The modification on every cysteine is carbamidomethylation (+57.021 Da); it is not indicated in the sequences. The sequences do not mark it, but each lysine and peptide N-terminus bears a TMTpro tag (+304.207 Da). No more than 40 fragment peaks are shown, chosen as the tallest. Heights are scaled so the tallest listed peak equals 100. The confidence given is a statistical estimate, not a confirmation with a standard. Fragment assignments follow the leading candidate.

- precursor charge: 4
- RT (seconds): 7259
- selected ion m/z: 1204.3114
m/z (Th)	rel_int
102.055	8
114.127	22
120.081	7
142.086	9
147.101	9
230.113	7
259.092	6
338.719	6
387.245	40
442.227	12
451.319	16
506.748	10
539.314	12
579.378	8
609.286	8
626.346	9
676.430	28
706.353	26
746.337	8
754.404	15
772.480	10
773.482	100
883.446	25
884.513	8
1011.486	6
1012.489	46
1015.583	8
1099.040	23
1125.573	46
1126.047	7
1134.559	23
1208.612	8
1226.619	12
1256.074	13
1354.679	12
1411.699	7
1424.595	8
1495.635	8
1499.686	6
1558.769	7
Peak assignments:
m/z 451.319: y1
m/z 579.378: y2
m/z 676.430: y3
m/z 338.719: y3^2+
m/z 773.482: y4
m/z 387.245: y4^2+
m/z 1015.583: y6
m/z 1099.040: y15^2+
m/z 1134.559: y16^2+
m/z 1256.074: y17^2+
m/z 1499.686: y22^2+
m/z 539.314: b2
m/z 626.346: b3
m/z 754.404: b4
m/z 883.446: b5
m/z 1012.489: b6
m/z 1125.573: b7
m/z 1226.619: b8
m/z 1354.679: b9
m/z 1411.699: b10
m/z 1558.769: b11
m/z 884.513: y5-NH3
m/z 1126.047: y16-NH3^2+
m/z 1208.612: b8-H2O
m/z 230.113: int TQ
m/z 259.092: int EE
m/z 102.055: imm. E
m/z 120.081: imm. F
Top hit: AYSQEEITQGFEETGDTLY[Phospho]APY[Phospho]STHFQLQNQPPQK
Certainty: probable
PTMs: phosphorylation on Y19 and phosphorylation on Y22
Theoretical neutral mass: 4813.2123 Da
Error: +0.9 ppm
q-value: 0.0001
Protein match: Retinoic acid-induced protein 3 (GPRC5A, Q8NFJ5)
Residues: 299-333
Neutral mass: 4813.216 Da
Order taken from the database: A1-Y2, T14-L18, P21-Q29, N30-Q31

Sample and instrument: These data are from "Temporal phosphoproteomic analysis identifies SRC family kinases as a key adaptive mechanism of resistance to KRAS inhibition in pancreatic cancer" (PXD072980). The sample originates from Homo sapiens. Sample conditions: strain: Panc 04.03; material: pancreatic cancer cells. Cleavage enzyme: trypsin. Precursors were fragmented using HCD; instrument: Orbitrap Exploris 480.